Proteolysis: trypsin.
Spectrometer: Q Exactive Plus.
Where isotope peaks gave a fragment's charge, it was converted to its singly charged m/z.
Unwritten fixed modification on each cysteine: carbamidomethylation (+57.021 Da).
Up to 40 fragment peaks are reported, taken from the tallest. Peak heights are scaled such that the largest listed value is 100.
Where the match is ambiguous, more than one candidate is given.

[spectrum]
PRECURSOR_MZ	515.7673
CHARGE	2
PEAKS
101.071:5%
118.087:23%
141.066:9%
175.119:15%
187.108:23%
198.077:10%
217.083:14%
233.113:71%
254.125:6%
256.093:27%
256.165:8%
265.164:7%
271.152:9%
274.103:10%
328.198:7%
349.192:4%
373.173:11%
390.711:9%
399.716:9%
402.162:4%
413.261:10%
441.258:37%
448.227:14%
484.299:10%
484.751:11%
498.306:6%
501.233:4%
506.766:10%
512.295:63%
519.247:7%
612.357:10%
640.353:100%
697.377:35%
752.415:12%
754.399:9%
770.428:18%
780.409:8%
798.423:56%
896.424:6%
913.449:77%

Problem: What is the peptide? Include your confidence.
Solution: NRGLAQGTDV, probability 99%

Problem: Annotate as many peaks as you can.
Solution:
  101.071 Q immonium
  118.087 y1
  217.083 internal-TD
  233.113 y2
  254.125 b2-NH3
  256.093 internal-GTD-H2O
  271.152 b2
  274.103 internal-GTD
  349.192 b7^2+
  373.173 y4-H2O
  390.711 b8-H2O^2+
  399.716 b8^2+
  402.162 internal-QGTD
  413.261 a4
  441.258 b4
  448.227 b9-H2O^2+
  484.299 a5
  501.233 y5-H2O
  506.766 precursor-H2O^2+
  512.295 b5
  519.247 y5
  612.357 a6
  640.353 b6
  697.377 b7
  770.428 a8
  780.409 b8-H2O
  798.423 b8
  896.424 b9-NH3
  913.449 b9

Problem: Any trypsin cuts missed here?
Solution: It contains 1, located after R2.

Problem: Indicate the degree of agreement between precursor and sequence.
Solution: We calculate m/z 515.7674, so the error is -0.3 ppm.

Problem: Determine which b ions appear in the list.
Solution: b2, b4, b5, b6, b7, b8 and b9.